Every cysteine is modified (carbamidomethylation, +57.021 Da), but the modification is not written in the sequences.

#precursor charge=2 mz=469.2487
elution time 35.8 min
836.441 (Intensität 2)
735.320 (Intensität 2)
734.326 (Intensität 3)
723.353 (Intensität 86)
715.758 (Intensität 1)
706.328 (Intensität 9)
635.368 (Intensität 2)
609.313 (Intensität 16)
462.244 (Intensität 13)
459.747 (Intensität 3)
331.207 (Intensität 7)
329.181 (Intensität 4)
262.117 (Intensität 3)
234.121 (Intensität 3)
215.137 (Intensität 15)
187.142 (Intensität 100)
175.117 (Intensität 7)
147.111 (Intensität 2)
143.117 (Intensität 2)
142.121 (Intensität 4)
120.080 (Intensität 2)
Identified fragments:
F immonium 120.080
y1 175.117
a2 187.142
b2 215.137
internal NF-CO 234.121
internal NF 262.117
b3 329.181
y3 331.207
y4 462.244
y5 609.313
y6-NH3 706.328
y6 723.353
y7 836.441
Peptide matches: {"TINFMGVR": "secure"}
Modifications: none; Molecular formula: C41H68N12O11S; Calculated mass: 936.4851 Da; Precursor error: -2.4 ppm; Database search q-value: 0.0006

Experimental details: For digestion, trypsin was used. Instrument: Orbitrap Exploris 480 (fragmentation by HCD).